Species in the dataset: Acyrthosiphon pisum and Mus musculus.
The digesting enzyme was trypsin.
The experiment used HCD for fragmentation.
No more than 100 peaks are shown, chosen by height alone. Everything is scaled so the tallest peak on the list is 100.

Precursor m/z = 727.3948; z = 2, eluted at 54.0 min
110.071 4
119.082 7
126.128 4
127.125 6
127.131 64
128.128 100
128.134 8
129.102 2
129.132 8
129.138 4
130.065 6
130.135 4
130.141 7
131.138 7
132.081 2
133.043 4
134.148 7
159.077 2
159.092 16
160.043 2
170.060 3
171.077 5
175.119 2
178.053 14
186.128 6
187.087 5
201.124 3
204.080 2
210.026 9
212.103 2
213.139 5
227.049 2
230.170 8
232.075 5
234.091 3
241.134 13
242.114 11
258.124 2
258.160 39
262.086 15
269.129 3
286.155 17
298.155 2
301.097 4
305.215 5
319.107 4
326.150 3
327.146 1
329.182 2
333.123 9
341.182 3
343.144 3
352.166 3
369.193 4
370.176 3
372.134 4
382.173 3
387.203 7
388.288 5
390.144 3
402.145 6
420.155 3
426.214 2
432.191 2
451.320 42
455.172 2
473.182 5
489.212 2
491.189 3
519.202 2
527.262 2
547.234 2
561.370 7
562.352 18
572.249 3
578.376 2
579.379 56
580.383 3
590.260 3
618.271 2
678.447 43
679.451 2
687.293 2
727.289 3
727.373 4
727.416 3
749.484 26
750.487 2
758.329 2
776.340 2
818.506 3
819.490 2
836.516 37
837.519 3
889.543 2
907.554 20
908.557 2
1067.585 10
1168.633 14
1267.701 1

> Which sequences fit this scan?
WVTC[Carbamidomethyl]ASAVQK[TMTpro]
Confidence: 99%
Other possibilities: none found

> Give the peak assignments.
451.320 y1, 579.379 y2, 678.447 y3, 749.484 y4, 836.516 y5, 907.554 y6, 1067.585 y7, 1168.633 y8, 1267.701 y9, 286.155 b2, 387.203 b3, 547.234 b4, 618.271 b5, 776.340 b7, 561.370 y2-H2O, 562.352 y2-NH3, 818.506 y5-H2O, 819.490 y5-NH3, 889.543 y6-H2O, 369.193 b3-H2O, 687.293 b6-H2O, 758.329 b7-H2O, 258.160 a2, 159.077 int(AS), 201.124 int(VT), 204.080 int(C[Carbamidomethyl]A-CO), 232.075 int(C[Carbamidomethyl]A), 234.091 int(TC[Carbamidomethyl]-CO), 262.086 int(TC[Carbamidomethyl]), 301.097 int(C[Carbamidomethyl]AS-H2O), 319.107 int(C[Carbamidomethyl]AS), 329.182 int(ASAV), 333.123 int(TC[Carbamidomethyl]A), 390.144 int(C[Carbamidomethyl]ASA), 420.155 int(TC[Carbamidomethyl]AS), 432.191 int(VTC[Carbamidomethyl]A), 133.043 immonium C(cam), 159.092 immonium W, 305.215 tag ion, 126.128 reporter, 127.125 reporter, 127.131 reporter, 128.128 reporter, 128.134 reporter, 129.132 reporter, 129.138 reporter, 130.135 reporter, 130.141 reporter, 131.138 reporter, 134.148 reporter, 580.383 y2 M+1, 679.451 y3 M+1, 750.487 y4 M+1, 837.519 y5 M+1, 908.557 y6 M+1

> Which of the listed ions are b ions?
b2, b3, b4, b5 and b7.